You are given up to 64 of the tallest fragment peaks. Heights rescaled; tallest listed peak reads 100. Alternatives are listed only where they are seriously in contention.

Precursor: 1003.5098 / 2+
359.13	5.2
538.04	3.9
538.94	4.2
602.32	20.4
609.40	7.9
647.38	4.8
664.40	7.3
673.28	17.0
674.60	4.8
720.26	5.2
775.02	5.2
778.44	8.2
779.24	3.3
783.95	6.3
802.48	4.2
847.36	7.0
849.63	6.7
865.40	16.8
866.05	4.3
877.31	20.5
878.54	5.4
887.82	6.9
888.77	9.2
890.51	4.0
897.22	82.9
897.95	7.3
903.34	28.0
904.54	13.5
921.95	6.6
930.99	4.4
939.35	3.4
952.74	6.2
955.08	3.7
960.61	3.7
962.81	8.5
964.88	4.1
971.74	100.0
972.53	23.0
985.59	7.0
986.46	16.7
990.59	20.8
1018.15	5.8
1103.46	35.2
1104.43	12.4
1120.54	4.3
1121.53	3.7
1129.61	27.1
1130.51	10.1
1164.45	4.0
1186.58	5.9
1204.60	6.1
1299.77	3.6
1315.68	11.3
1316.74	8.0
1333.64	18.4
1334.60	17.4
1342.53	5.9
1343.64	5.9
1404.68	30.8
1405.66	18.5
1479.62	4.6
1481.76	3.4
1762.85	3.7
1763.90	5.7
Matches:
1) VNPESHNVLLTEAPM(+15.99)NPK 99%
Formula: C86H140N24O29S
Calculated monoisotopic mass: 2004.9939 Da
Precursor error: +5.6 ppm
Explained intensity: 59%
Cleavages seen: 12 of 17
Precursor neutral mass: 2005.005 Da
Annotated peaks:
359.13	5.2 (n/a)
538.04	3.9 (n/a)
538.94	4.2 (n/a)
602.32	20.4 (y5)
609.40	7.9 (n/a)
647.38	4.8 (b6-NH3)
664.40	7.3 (b6)
673.28	17.0 (y6)
674.60	4.8 (n/a)
720.26	5.2 (n/a)
775.02	5.2 (n/a)
778.44	8.2 (b7)
779.24	3.3 (b7 isotope)
783.95	6.3 (y14++)
802.48	4.2 (y7)
847.36	7.0 (n/a)
849.63	6.7 (n/a)
865.40	16.8 (n/a)
866.05	4.3 (n/a)
877.31	20.5 (b8)
878.54	5.4 (n/a)
887.82	6.9 (n/a)
888.77	9.2 (n/a)
890.51	4.0 (n/a)
897.22	82.9 (y16++)
897.95	7.3 (n/a)
903.34	28.0 (y8)
904.54	13.5 (y8 isotope)
921.95	6.6 (n/a)
930.99	4.4 (n/a)
939.35	3.4 (n/a)
952.74	6.2 (n/a)
955.08	3.7 (n/a)
960.61	3.7 (n/a)
962.81	8.5 (n/a)
964.88	4.1 (n/a)
971.74	100.0 (n/a)
972.53	23.0 (n/a)
985.59	7.0 (n/a)
986.46	16.7 (n/a)
990.59	20.8 (b9)
1018.15	5.8 (n/a)
1103.46	35.2 (b10)
1104.43	12.4 (b10 isotope)
1120.54	4.3 (n/a)
1121.53	3.7 (n/a)
1129.61	27.1 (y10)
1130.51	10.1 (y10 isotope)
1164.45	4.0 (n/a)
1186.58	5.9 (b11-H2O)
1204.60	6.1 (b11)
1299.77	3.6 (n/a)
1315.68	11.3 (b12-H2O)
1316.74	8.0 (b12-H2O isotope)
1333.64	18.4 (b12)
1334.60	17.4 (b12 isotope)
1342.53	5.9 (y12)
1343.64	5.9 (y12 isotope)
1404.68	30.8 (b13)
1405.66	18.5 (b13 isotope)
1479.62	4.6 (y13)
1481.76	3.4 (n/a)
1762.85	3.7 (b16)
1763.90	5.7 (n/a)

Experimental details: The sample was prepared from Trypanosoma brucei. Cell lysate passed over TbUMSBP2 affinity column; high-salt eluates separated by SDS-PAGE, bands excised and trypsin-digested; peptides analysed by LC-MS/MS on LTQ Orbitrap. Recorded for this sample: material: cell lysate; treatment: affinity pull-down with TbUMSBP2 bait; extract: high-salt eluate, SDS-PAGE gel band, tryptic digest. Proteolytic enzyme: trypsin. MS/MS on LTQ Orbitrap, fragmentation by CID. Low-resolution MS/MS; allow 0.5 m/z on fragment masses.